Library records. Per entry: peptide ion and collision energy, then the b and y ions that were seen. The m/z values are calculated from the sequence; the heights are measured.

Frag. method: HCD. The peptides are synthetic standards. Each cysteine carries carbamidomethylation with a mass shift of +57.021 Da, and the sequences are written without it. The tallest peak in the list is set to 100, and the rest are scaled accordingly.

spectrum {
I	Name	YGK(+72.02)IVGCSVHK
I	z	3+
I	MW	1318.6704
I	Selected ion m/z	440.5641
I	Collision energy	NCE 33
Peak m/z | Int. (%) | ion
142.589 | 1 | y2++
147.113 | 9 | y1
211.108 | 1 | b3++
221.092 | 4 | b2
235.640 | 1 | y4++
284.172 | 44 | y2
344.166 | 3 | y6++
383.240 | 7 | y3
421.208 | 100 | b3
470.272 | 17 | y4
534.292 | 14 | b4
578.811 | 1 | y10++
633.361 | 1 | b5
687.324 | 12 | y6
}

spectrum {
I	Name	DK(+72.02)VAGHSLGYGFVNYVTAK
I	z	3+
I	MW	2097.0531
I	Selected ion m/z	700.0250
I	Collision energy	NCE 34
Peak m/z | Int. (%) | ion
147.113 | 31 | y1
218.150 | 24 | y2
316.150 | 100 | b2
319.198 | 66 | y3
340.672 | 9 | b6++
384.188 | 9 | b7++
415.219 | 26 | b3
418.266 | 33 | y4
469.241 | 8 | b9++
471.258 | 7 | y8++
579.283 | 6 | b11++
581.329 | 30 | y5
680.336 | 20 | b6
695.372 | 87 | y6
767.368 | 23 | b7
778.399 | 8 | y14++
794.441 | 74 | y7
842.428 | 17 | y16++
880.452 | 13 | b8
891.962 | 17 | y17++
937.474 | 58 | b9
941.509 | 20 | y8
998.531 | 62 | y9
1100.537 | 15 | b10
1157.559 | 48 | b11
1161.594 | 13 | y10
1218.615 | 40 | y11
1304.627 | 14 | b12
1331.699 | 13 | y12
1418.731 | 21 | y13
}

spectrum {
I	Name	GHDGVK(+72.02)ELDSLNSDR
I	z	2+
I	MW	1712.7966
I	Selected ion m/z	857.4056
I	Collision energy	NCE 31
Peak m/z | Int. (%) | ion
175.119 | 74 | y1
195.088 | 100 | b2
310.115 | 31 | b3
367.136 | 23 | b4
377.178 | 15 | y3
398.185 | 2 | b7++
466.204 | 40 | b5
666.321 | 18 | b6
691.337 | 41 | y6
795.363 | 9 | b7
806.364 | 15 | y7
908.447 | 8 | b8
919.448 | 26 | y8
1023.474 | 1 | b9
1048.491 | 30 | y9
1248.607 | 51 | y10
1337.633 | 7 | b12
1404.697 | 6 | y12
1519.724 | 38 | y13
1539.692 | 2 | b14
}

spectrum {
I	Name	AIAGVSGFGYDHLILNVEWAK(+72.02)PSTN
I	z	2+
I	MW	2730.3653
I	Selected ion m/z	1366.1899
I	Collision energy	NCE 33
Peak m/z | Int. (%) | ion
133.061 | 20 | y1
185.128 | 7 | b2
234.108 | 42 | y2
256.166 | 5 | b3
313.187 | 7 | b4
321.140 | 8 | y3
418.193 | 100 | y4
618.309 | 18 | y5
1175.548 | 15 | b12
1217.580 | 11 | y10
1288.632 | 26 | b13
1401.716 | 24 | b14
1514.800 | 9 | b15
1628.843 | 8 | b16
1727.911 | 6 | b17
}

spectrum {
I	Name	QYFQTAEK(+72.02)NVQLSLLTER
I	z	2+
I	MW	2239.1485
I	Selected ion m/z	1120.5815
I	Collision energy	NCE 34
Peak m/z | Int. (%) | ion
175.119 | 97 | y1
292.129 | 56 | b2
304.162 | 14 | y2
405.209 | 65 | y3
439.198 | 65 | b3
518.293 | 46 | y4
631.377 | 33 | y5
718.409 | 69 | y6
831.493 | 52 | y7
959.552 | 100 | y8
1058.620 | 41 | y9
1172.663 | 97 | y10
1372.779 | 79 | y11
1501.822 | 72 | y12
1572.859 | 85 | y13
1673.907 | 78 | y14
1801.965 | 21 | y15
}

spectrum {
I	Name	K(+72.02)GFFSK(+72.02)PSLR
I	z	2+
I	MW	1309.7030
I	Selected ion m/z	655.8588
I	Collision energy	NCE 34
Peak m/z | Int. (%) | ion
175.119 | 60 | y1
258.145 | 33 | b2
288.203 | 8 | y2
405.213 | 14 | b3
472.288 | 15 | y4
759.436 | 15 | y6
906.504 | 14 | y7
1023.515 | 100 | b8
1053.573 | 8 | y8
1110.594 | 16 | y9
}

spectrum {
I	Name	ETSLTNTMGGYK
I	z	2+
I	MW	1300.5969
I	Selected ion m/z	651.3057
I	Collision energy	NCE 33
Peak m/z | Int. (%) | ion
147.113 | 75 | y1
231.098 | 4 | b2
310.176 | 22 | y2
318.130 | 100 | b3
586.784 | 9 | y11++
747.352 | 7 | b7
878.392 | 11 | b8
1172.562 | 12 | y11
}

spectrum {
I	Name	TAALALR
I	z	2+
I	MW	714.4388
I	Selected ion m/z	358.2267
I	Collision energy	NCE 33
Peak m/z | Int. (%) | ion
173.092 | 1 | b2
175.119 | 64 | y1
244.129 | 2 | b3
288.203 | 1 | y2
359.240 | 52 | y3
472.324 | 100 | y4
}

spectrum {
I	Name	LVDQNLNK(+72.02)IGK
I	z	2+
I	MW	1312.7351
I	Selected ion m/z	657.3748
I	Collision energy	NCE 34
Peak m/z | Int. (%) | ion
147.113 | 20 | y1
204.134 | 54 | y2
213.160 | 46 | b2
317.218 | 24 | y3
328.187 | 13 | b3
456.245 | 6 | b4
517.334 | 23 | y4
570.288 | 3 | b5
631.377 | 52 | y5
683.372 | 5 | b6
744.461 | 30 | y6
858.504 | 45 | y7
986.563 | 15 | y8
997.531 | 9 | b8
1101.590 | 100 | y9
1200.658 | 14 | y10
}

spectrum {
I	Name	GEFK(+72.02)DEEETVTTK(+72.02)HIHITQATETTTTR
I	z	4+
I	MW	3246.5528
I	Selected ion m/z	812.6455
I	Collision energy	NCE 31
Peak m/z | Int. (%) | ion
175.119 | 100 | y1
187.071 | 73 | b2
325.145 | 3 | b5++
334.140 | 14 | b3
354.680 | 5 | y6++
377.214 | 20 | y3
405.204 | 11 | y7++
478.262 | 30 | y4
534.256 | 13 | b4
555.275 | 9 | y10++
579.310 | 36 | y5
611.817 | 7 | y11++
708.352 | 55 | y6
747.362 | 4 | b18+++
778.325 | 13 | b6
805.418 | 66 | y14++
809.400 | 70 | y7
880.437 | 80 | y8
888.402 | 3 | b14++
905.476 | 69 | y15++
907.368 | 9 | b7
956.000 | 9 | y16++
972.147 | 14 | y24+++
991.472 | 4 | b25+++
1006.524 | 72 | y17++
1008.496 | 31 | y9
1013.474 | 3 | b16++
1021.170 | 10 | y25+++
1036.411 | 8 | b8
1056.058 | 29 | y18++
1106.582 | 10 | y19++
1109.543 | 25 | y10
1137.458 | 2 | b9
1184.569 | 5 | b19++
1235.625 | 2 | y21++
1300.146 | 7 | y22++
1357.659 | 43 | y23++
1359.686 | 4 | y12
1457.717 | 5 | y24++
1472.770 | 2 | y13
}

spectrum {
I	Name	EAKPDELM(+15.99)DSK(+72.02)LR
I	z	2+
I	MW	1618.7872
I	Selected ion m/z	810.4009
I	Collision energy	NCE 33
Peak m/z | Int. (%) | ion
175.119 | 33 | y1
201.087 | 5 | b2
288.203 | 4 | y2
329.182 | 7 | b3
488.319 | 5 | y3
541.262 | 3 | b5
575.351 | 39 | y4
646.314 | 28 | y10++
690.378 | 17 | y5
710.361 | 23 | y11++
745.880 | 4 | y12++
783.388 | 3 | b7
837.413 | 16 | y6
950.498 | 15 | y7
1079.540 | 15 | y8
1194.567 | 11 | y9
1291.620 | 100 | y10
}

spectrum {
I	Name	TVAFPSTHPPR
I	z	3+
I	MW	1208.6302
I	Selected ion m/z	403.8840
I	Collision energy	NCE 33
Peak m/z | Int. (%) | ion
175.119 | 100 | y1
201.123 | 16 | b2
253.645 | 13 | y4++
272.172 | 5 | y2
304.169 | 4 | y5++
347.685 | 5 | y6++
369.224 | 41 | y3
396.212 | 31 | y7++
506.283 | 16 | y4
607.331 | 11 | y5
694.363 | 21 | y6
791.416 | 36 | y7
}